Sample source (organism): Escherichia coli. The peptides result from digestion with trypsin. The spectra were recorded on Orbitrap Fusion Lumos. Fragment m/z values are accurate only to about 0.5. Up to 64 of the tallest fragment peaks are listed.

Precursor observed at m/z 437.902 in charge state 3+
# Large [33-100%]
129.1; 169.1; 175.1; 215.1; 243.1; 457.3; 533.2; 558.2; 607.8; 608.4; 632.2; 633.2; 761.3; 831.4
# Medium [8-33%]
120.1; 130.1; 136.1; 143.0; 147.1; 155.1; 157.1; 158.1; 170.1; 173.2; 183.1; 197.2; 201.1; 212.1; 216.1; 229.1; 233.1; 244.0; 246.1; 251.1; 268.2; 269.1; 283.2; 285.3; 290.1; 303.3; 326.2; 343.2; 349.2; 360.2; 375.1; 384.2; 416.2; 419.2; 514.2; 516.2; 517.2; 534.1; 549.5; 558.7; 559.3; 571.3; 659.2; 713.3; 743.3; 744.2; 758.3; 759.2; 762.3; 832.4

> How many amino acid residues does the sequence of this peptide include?
Residue count: 11.

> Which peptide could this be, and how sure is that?
PVQRPYNPNAR
Confidence: high

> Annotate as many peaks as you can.
y1 +R 175.1, y2 +A 246.1, y3 +N 360.2, y4 +P 457.3, y5 +N 571.3, y7 +PY 831.4, y7 2+ 416.2, y9 2+ +QR 558.2, y10 2+ +V 607.8, b2 +PV 197.2, y1-H2O 157.1, y1-NH3 158.1, y3-NH3 343.2, a2 169.1, Imm-Y 136.1, y7 iso1 832.4